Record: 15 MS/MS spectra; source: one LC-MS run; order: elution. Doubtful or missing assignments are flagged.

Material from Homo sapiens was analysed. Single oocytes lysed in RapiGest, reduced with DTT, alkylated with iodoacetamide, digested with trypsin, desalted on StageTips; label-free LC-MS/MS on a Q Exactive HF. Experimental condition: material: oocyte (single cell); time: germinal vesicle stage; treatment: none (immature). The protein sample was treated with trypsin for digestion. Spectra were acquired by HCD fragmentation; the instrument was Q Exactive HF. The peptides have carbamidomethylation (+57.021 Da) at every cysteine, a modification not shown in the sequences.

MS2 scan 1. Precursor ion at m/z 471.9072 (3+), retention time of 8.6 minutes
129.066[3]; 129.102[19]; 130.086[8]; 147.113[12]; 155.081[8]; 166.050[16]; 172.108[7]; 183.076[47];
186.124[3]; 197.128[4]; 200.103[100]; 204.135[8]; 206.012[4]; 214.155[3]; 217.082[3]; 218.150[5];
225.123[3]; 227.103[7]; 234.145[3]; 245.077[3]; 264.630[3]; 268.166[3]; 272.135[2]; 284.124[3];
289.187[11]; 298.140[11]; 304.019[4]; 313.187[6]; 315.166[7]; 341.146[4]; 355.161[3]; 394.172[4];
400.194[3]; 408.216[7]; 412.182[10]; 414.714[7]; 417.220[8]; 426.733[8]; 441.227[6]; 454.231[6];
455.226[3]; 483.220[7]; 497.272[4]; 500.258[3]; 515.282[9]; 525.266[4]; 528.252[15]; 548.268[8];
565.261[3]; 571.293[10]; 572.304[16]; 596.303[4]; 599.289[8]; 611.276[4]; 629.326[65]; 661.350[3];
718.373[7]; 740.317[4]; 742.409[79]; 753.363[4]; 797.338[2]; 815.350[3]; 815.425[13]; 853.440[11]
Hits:
1) DRQQAPGLGQESK (0.90)
Theoretical neutral mass: 1412.7008 Da
Neutral mass: 1412.700 Da
Residues the ladder does not order: D1-R2, G9-E11
Interpreted peaks:
129.10 → y1-H2O
528.25 → b4
815.43 → y8
147.11 → y1
571.29 → a5
130.09 → y1-NH3
599.29 → b5
548.27 → y5
718.37 → y7
408.22 → y8++
753.36 → b7
400.19 → b3
264.63 → b4++
234.15 → y2
661.35 → y6
500.26 → a4
272.14 → b2
Another precursor seems to contribute: AQLGGPEAAK/2 at m/z 471.26, with b2 200.10, y2 218.15, y3 289.19, b3 313.19, y5 515.28, y6 572.30, y7 629.33, y8 742.41

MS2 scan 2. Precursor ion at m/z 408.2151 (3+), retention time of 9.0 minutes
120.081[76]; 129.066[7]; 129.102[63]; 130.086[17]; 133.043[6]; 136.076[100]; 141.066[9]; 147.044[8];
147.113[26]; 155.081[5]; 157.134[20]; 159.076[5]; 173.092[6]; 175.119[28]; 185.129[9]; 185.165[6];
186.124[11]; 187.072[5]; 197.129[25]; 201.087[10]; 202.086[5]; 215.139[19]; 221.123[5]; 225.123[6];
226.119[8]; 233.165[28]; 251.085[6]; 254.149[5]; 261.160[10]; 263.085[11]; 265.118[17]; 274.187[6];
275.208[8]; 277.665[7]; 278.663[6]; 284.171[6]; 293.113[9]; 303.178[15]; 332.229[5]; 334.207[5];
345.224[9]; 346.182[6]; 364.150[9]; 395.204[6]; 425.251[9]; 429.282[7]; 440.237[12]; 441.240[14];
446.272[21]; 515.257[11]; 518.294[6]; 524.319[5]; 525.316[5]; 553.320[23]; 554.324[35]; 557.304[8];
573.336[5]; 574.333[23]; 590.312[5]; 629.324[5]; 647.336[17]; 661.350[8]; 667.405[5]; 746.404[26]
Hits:
1) YEAIVEENKK (0.99)
Theoretical neutral mass: 1221.6241 Da
Neutral mass: 1221.623 Da
Residues the ladder does not order: Y1-E2, E7-N8
Interpreted peaks:
136.08 → immonium Y
129.10 → y1-H2O
746.40 → y6
147.11 → y1
130.09 → y1-NH3
265.12 → a2
647.34 → y5
293.11 → b2
364.15 → b3
275.21 → y2
518.29 → y4
629.32 → y5-H2O

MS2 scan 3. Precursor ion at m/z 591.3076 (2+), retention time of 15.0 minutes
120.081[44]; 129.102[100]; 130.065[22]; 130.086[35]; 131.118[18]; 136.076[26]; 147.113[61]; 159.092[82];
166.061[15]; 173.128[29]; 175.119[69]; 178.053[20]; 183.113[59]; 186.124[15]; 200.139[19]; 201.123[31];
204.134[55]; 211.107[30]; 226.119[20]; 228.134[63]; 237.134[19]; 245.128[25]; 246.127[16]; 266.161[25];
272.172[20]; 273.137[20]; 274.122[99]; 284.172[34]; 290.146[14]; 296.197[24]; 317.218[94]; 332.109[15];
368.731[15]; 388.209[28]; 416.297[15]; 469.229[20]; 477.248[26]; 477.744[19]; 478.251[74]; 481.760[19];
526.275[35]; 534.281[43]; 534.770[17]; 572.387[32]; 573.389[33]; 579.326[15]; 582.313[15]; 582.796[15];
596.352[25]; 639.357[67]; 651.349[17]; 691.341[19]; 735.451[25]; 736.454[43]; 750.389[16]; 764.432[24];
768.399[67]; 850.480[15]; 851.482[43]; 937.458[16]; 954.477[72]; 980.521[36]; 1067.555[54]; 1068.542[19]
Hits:
1) LNWELNQHK (0.99)
Theoretical neutral mass: 1180.5989 Da
Neutral mass: 1180.601 Da
Residues the ladder does not order: N6-Q7
Interpreted peaks:
129.10 → y1-H2O
159.09 → immonium W
954.48 → y7
639.36 → y5
768.40 → y6
228.13 → b2
147.11 → y1
526.28 → y4
130.09 → y1-NH3
284.17 → y2
211.11 → b2-NH3
266.16 → y2-H2O
469.23 → y7-NH3++
477.74 → y7++
200.14 → a2
534.77 → y8++
750.39 → y6-H2O
937.46 → y7-NH3
582.80 → parent-NH3++

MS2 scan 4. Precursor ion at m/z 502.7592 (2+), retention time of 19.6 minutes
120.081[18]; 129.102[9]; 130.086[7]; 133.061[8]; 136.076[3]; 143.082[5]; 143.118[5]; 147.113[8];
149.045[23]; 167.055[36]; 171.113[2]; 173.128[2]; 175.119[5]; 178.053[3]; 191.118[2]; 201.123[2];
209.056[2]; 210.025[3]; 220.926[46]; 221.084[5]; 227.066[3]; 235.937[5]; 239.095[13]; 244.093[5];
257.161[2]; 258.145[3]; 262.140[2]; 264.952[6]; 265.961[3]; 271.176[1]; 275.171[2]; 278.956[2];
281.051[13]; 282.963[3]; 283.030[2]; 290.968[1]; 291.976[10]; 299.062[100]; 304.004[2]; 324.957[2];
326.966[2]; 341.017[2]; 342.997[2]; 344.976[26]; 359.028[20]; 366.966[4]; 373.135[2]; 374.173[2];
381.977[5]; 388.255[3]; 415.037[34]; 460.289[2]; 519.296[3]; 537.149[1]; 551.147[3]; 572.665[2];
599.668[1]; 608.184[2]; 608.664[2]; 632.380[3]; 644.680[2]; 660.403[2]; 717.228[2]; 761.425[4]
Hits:
1) DQELMLQK (0.90)
Theoretical neutral mass: 1003.5008 Da
Neutral mass: 1003.504 Da
Residues the ladder does not order: D1-Q2
Interpreted peaks:
129.10 → y1-H2O
147.11 → y1
130.09 → y1-NH3
244.09 → b2
761.43 → y6
388.26 → y3
632.38 → y5
258.15 → y2-NH3
227.07 → b2-NH3
519.30 → y4
257.16 → y2-H2O
275.17 → y2
373.14 → b3

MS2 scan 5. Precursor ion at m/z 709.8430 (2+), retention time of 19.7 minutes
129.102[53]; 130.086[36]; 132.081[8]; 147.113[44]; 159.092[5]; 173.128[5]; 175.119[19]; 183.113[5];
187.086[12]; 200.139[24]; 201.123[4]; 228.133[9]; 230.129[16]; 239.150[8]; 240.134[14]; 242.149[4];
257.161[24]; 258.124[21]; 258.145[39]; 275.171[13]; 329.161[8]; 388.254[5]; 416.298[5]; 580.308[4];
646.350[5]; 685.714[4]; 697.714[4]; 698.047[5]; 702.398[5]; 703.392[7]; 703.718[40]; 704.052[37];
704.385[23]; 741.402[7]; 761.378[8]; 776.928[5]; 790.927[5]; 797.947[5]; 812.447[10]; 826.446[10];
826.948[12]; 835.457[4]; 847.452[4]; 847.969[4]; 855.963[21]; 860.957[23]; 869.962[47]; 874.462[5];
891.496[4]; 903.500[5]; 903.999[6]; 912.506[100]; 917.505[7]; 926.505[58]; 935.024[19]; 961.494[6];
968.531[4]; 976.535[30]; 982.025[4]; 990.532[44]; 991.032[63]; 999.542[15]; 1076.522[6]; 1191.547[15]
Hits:
1) NLDDSIDDDKLR (0.90)
Theoretical neutral mass: 1417.6685 Da
Neutral mass: 1417.671 Da
Residues the ladder does not order: N1-L2, K10-L11
Interpreted peaks:
200.14 → a2
175.12 → y1
1191.55 → y10
228.13 → b2
761.38 → y6
1076.52 → y9
961.49 → y8
416.30 → y3
646.35 → y5
874.46 → y7

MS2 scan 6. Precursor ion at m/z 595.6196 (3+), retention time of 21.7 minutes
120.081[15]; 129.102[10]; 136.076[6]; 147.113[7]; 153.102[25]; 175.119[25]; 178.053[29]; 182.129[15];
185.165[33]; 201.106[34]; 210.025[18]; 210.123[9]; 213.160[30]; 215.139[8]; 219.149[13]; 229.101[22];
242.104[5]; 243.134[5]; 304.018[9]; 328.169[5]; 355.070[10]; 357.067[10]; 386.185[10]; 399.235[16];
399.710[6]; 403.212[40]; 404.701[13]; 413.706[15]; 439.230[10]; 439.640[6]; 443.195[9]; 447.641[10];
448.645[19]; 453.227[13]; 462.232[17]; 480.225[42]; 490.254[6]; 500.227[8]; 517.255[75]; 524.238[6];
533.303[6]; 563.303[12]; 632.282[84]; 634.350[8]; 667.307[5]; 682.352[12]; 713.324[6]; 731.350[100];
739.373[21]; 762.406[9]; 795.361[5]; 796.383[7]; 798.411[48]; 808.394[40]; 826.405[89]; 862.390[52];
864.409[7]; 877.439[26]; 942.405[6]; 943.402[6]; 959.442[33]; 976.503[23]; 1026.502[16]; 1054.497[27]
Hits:
1) IERPGEGSPMVDNPMR (0.99)
Theoretical neutral mass: 1783.8345 Da
Neutral mass: 1783.837 Da
Residues the ladder does not order: I1-E2, P4-E6, P14-M15
Interpreted peaks:
731.35 → y6
826.41 → b8
632.28 → y5
517.26 → y4
862.39 → y7
798.41 → a8
480.23 → y8++
403.21 → y3
808.39 → b8-H2O
201.11 → int PM-CO
959.44 → y8
1054.50 → b10
175.12 → y1
229.10 → int PM
739.37 → b7
462.23 → b9++
1026.50 → a10
399.24 → b3
413.71 → b8++
404.70 → b8-H2O++
453.23 → b9-H2O++
682.35 → b6
386.19 → y3-NH3
443.20 → int PMVD
500.23 → y4-NH3
215.14 → a2
243.13 → b2
328.17 → int PMV

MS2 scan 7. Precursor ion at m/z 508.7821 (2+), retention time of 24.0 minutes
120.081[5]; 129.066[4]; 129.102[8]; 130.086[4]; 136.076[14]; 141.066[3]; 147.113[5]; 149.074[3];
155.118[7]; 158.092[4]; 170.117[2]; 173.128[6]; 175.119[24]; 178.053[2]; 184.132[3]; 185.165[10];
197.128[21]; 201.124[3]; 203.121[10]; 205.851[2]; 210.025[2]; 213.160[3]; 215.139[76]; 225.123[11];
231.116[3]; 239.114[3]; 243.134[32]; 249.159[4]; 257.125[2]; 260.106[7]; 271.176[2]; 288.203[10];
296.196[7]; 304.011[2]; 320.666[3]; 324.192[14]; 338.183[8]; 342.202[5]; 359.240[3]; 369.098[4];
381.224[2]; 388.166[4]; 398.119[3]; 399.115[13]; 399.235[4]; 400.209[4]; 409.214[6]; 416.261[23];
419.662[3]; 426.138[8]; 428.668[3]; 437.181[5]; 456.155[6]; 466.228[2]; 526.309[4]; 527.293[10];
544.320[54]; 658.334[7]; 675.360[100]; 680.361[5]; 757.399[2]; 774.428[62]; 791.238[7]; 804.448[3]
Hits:
1) ELVMQQLR (0.99)
Theoretical neutral mass: 1015.5485 Da
Neutral mass: 1015.550 Da
Residues the ladder does not order: E1-L2
Interpreted peaks:
675.36 → y5
215.14 → a2
774.43 → y6
544.32 → y4
243.13 → b2
175.12 → y1
416.26 → y3
324.19 → b3-H2O
225.12 → b2-H2O
527.29 → y4-NH3
203.12 → int VM-CO
185.17 → int LV-CO
288.20 → y2
338.18 → y5++
658.33 → y5-NH3
260.11 → int MQ
342.20 → b3
526.31 → y4-H2O
399.24 → y3-NH3
158.09 → y1-NH3
388.17 → int MQQ
213.16 → int LV
231.12 → int VM
271.18 → y2-NH3
757.40 → y6-NH3
257.13 → int QQ

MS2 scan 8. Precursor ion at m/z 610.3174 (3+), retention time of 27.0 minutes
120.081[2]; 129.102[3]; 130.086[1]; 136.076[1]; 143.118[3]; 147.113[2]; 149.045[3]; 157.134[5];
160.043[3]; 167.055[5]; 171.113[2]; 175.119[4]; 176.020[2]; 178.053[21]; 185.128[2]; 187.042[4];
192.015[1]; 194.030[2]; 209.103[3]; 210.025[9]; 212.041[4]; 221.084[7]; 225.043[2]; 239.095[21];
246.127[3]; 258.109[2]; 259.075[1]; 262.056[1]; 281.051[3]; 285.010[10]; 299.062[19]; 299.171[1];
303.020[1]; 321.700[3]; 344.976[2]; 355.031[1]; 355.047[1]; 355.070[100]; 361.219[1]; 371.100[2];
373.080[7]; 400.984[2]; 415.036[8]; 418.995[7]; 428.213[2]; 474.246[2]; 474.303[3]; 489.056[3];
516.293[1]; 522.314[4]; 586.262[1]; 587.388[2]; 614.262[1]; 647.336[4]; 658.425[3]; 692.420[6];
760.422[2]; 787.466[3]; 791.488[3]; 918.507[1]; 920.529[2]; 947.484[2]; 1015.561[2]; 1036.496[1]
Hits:
1) AHHMHLSPMEAILVSR (0.90)
Theoretical neutral mass: 1827.9236 Da
Neutral mass: 1827.930 Da
Residues the ladder does not order: A1-H2, H3-H5, L6-S7, V14-S15
Interpreted peaks:
175.12 → y1
787.47 → y7
658.43 → y6
474.30 → y4
209.10 → b2
1015.56 → y9
587.39 → y5
586.26 → b10++
361.22 → y3
918.51 → y8
614.26 → b5

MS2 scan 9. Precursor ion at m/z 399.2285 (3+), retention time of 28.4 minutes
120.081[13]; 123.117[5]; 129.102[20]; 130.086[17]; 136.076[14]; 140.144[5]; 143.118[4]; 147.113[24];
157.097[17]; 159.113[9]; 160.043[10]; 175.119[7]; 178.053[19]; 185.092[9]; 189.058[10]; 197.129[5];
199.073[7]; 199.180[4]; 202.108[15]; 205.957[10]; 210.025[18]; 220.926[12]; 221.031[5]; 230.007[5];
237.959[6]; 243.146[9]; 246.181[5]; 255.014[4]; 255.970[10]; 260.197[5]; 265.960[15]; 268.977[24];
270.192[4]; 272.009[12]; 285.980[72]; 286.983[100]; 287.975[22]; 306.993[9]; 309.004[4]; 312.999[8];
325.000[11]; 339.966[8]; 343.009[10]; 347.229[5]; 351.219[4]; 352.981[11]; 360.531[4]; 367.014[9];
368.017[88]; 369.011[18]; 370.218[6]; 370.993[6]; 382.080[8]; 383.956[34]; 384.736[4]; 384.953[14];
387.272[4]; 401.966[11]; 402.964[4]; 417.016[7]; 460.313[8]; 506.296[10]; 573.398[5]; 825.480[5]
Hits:
1) SPSVDHLLSIK (0.90)
Theoretical neutral mass: 1194.6608 Da
Neutral mass: 1194.664 Da
Residues the ladder does not order: S3-V4, D5-H6
Interpreted peaks:
147.11 → y1
129.10 → y1-H2O
130.09 → y1-NH3
157.10 → a2
506.30 → y9++
185.09 → b2
460.31 → y4
370.22 → y10+++
347.23 → y3
573.40 → y5
825.48 → y7
260.20 → y2

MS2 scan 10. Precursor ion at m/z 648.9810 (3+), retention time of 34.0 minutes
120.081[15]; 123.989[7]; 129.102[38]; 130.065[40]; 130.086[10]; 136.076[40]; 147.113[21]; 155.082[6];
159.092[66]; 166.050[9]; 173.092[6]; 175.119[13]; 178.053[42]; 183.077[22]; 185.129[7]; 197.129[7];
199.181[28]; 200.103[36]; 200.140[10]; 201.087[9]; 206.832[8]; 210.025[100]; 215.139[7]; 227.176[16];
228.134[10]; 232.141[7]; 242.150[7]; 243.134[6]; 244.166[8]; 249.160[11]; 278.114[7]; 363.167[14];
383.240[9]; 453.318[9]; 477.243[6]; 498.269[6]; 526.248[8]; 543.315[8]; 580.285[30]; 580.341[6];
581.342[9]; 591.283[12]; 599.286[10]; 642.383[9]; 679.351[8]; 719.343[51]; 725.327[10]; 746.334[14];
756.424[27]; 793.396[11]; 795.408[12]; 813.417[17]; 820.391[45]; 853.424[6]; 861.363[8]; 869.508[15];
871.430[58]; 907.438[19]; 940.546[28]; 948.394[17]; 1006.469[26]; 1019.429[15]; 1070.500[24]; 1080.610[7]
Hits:
1) ELMKDPVIASDGYSYEK (0.99)
Theoretical neutral mass: 1943.9186 Da
Neutral mass: 1943.921 Da
Residues the ladder does not order: E1-L2, M3-V7, G12-Y13, S14-E16
Interpreted peaks:
136.08 → immonium Y
129.10 → y1-H2O
147.11 → y1
948.39 → y8
813.42 → b7
1019.43 → y9
746.33 → y6
795.41 → b7-H2O
599.29 → b5-H2O
130.09 → y1-NH3
861.36 → y7
526.25 → y4
215.14 → a2
243.13 → b2
Another precursor seems to contribute: LLYNNVSNFGR/2 at m/z 648.84, with y1 175.12, b2 227.18, y2 232.14, y5 580.29, y6 679.35, y7 793.40, y8 907.44, y9 1070.50

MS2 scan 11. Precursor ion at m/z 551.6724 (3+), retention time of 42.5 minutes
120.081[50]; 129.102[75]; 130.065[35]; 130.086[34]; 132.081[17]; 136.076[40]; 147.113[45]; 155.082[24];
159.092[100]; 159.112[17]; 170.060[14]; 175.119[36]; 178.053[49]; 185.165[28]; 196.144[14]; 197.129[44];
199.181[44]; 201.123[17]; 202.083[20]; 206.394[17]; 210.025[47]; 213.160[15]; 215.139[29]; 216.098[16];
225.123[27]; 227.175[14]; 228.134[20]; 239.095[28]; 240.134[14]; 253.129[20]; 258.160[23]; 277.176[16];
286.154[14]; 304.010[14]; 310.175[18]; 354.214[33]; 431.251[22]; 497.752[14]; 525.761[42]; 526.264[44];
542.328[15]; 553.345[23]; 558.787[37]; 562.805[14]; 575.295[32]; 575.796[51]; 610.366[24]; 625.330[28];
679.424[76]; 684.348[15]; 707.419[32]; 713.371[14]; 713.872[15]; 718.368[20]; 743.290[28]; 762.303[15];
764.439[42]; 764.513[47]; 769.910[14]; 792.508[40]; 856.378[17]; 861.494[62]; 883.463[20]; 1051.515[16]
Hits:
1) VRPVLNLPGPGPALPR (0.90)
Theoretical neutral mass: 1651.9886 Da
Neutral mass: 1651.995 Da
Residues the ladder does not order: V1-N6, P12-P15
Interpreted peaks:
679.42 → b6
861.49 → y9
120.08 → b2-NH3++
764.51 → a7
764.44 → y8
792.51 → b7
175.12 → y1
354.21 → y7++
707.42 → y7
610.37 → y6
553.35 → y5
431.25 → y9++
277.18 → y5++

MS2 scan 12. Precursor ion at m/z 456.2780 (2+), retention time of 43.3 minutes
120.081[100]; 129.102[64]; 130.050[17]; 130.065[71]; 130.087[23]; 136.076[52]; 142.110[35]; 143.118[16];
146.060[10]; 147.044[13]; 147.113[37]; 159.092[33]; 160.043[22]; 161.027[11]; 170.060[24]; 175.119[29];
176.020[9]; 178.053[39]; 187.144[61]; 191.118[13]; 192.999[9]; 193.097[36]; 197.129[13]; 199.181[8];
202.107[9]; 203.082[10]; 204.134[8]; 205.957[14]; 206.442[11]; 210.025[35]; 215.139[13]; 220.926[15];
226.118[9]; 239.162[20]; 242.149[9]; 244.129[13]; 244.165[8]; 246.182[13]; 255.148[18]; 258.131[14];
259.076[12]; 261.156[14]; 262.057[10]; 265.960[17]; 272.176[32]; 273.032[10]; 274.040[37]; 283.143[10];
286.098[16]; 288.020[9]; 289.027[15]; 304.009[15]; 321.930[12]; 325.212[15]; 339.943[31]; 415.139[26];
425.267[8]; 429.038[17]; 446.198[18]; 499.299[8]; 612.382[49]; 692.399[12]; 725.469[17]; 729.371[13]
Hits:
1) WIIQVPR (0.90)
Theoretical neutral mass: 910.5389 Da
Neutral mass: 910.541 Da
Residues the ladder does not order: Q4-V5
Interpreted peaks:
612.38 → y5
159.09 → immonium W
272.18 → y2
175.12 → y1
255.15 → y2-NH3
725.47 → y6
499.30 → y4

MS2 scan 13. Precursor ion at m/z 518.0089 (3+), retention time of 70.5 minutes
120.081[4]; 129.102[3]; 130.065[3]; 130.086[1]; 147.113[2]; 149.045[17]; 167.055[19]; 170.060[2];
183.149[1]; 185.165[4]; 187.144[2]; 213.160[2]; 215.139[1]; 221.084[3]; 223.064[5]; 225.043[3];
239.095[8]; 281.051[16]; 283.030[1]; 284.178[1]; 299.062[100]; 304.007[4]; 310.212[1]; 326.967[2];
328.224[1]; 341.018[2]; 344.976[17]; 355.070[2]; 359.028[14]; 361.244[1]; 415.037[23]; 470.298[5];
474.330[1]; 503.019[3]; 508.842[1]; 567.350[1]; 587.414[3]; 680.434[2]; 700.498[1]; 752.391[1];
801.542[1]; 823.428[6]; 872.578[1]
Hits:
1) KELVPLATLLITIK (0.90)
Theoretical neutral mass: 1551.0011 Da
Neutral mass: 1551.005 Da
Residues the ladder does not order: K1-V4, T12-I13
Interpreted peaks:
470.30 → b4
587.41 → y5
129.10 → y1-H2O
147.11 → y1
680.43 → b6
361.24 → y3
474.33 → y4
700.50 → y6
801.54 → y7
872.58 → y8
130.09 → y1-NH3
567.35 → b5
284.18 → b5++

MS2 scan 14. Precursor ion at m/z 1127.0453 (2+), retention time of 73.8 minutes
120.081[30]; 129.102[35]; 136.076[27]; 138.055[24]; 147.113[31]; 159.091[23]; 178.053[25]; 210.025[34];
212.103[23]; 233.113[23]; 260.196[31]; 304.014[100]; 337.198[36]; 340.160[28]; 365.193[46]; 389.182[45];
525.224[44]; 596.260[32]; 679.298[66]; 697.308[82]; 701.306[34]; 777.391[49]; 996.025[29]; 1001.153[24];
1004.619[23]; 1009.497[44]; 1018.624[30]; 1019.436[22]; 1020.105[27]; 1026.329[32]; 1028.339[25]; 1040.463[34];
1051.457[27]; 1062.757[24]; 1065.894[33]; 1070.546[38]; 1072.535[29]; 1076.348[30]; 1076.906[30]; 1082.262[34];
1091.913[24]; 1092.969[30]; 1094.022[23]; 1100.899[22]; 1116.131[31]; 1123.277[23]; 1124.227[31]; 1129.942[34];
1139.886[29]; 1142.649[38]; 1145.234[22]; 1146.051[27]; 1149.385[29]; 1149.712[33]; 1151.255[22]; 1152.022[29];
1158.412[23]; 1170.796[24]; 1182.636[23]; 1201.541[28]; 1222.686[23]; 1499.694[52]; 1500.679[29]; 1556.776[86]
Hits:
1) LGGHCATPEQWAEFFYVLK (0.90)
Theoretical neutral mass: 2252.0725 Da
Neutral mass: 2252.076 Da
Residues the ladder does not order: L1-H4, P8-Q10, W11-V17
Interpreted peaks:
1556.78 → y12
697.31 → b7
679.30 → b7-H2O
365.19 → b4
525.22 → b5
337.20 → a4
129.10 → y1-H2O
596.26 → b6
147.11 → y1
260.20 → y2
120.08 → immonium F
136.08 → immonium Y
1051.46 → b10
159.09 → immonium W

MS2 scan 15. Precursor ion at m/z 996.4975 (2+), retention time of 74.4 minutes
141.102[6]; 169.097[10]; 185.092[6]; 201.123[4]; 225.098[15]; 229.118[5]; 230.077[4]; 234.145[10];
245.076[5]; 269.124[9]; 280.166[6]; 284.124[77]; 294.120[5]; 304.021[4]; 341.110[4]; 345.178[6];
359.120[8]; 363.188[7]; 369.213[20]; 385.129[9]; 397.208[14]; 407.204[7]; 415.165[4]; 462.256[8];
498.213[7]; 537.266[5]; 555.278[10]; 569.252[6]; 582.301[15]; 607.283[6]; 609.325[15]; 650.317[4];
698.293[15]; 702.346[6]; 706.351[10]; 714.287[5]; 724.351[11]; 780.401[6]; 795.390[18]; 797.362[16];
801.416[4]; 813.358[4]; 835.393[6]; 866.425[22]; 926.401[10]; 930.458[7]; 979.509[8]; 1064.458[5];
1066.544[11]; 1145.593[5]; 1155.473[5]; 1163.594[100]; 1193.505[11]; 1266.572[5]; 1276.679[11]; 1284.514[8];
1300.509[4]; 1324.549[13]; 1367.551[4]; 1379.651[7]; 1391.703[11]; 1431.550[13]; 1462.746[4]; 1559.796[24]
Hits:
1) NATVNILEEMNLTELCK (0.60)
Neutral mass: 1990.980 Da
Interpreted peaks:
795.39 → y13-NH3++
269.12 → b3-H2O
1379.65 → y11
930.46 → y16-H2O++
1266.57 → y10
650.32 → y5
Another precursor seems to contribute: SHCIAEVENDEM[Oxidation]PADLPSLAADFVESK/3 at m/z 997.46, with b2 225.10, y2 234.15, y3 363.19, b3 385.13, y4 462.26, b4 498.21, b5 569.25, y5 609.33, b6 698.29, y6 724.35, b7 797.36, y8 866.43, b8 926.40, y9 979.51, y10 1066.54, b10 1155.47, y11 1163.59, y12 1276.68, b11 1284.51, y13 1391.70, b12 1431.55, y14 1462.75, y15 1559.80